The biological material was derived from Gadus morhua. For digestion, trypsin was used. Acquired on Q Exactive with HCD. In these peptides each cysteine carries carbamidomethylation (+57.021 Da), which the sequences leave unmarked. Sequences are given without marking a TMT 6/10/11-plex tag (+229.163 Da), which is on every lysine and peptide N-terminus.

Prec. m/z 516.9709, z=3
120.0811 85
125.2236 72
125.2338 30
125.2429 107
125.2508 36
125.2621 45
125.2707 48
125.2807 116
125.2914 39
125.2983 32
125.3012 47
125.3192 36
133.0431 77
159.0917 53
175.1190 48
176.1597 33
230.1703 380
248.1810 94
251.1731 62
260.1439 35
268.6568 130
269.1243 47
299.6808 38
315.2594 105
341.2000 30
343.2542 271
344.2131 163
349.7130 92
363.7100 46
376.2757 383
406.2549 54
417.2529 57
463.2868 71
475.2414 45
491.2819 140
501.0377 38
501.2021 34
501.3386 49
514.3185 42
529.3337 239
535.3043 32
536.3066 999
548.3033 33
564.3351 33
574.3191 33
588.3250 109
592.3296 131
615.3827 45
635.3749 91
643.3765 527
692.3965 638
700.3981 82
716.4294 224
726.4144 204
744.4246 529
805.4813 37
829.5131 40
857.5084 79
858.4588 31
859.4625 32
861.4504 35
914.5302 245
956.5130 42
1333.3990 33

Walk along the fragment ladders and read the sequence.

The precursor at m/z 516.9709 with charge 3+ has a neutral mass of 1547.891 Da.

The y-ion series, read from the C-terminus, with a start of 19.018 (water plus a proton):
y1 376.2757: +357.2579 = K(+229.16)
y2 536.3066: +160.0309 = C(+57.02)
y3 635.3749: +99.0683 = V
y4 692.3965: +57.0216 = G
y5 805.4813: +113.0848 = L/I
What remains between the final y ion and the whole peptide (MH+)? 743.42 = an unresolved gap

b series, reading in from the N-terminus, initial value a proton (1.007):
b1 343.2542: +342.2469 = L/I with the terminal +229.16
b2 529.3337: +186.0795 = W
b3 643.3765: +114.0428 = N
b4 744.4246: +101.0481 = T
b5 857.5084: +113.0838 = L/I
b6 914.5302: +57.0218 = G
Whole peptide (MH+, less water) minus the last b ion: 616.36 = an unresolved gap

LWNTLGVCK, calculated mass 1547.890 Da, is the peptide that was matched. The masses do not tell L from I, so that choice is not read from the ladders.

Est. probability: 0.99
Assigned peaks: 536.3066 y(2) | 692.3965 y(4) | 744.4246 b(4) | 643.3765 b(3) | 376.2757 y(1) | 230.1703 cleaved tag | 343.2542 b(1) | 914.5302 b(6) | 529.3337 b(2) | 716.4294 a(4) | 726.4144 b(4)-H2O | 268.6568 y(2)^2 | 315.2594 a(1) | 635.3749 y(3) | 857.5084 b(5) | 133.0431 imm(C(cam)) | 159.0917 imm(W) | 501.3386 a(2) | 615.3827 a(3) | 829.5131 a(5) | 805.4813 y(5) | 260.1439 y(2)-NH3^2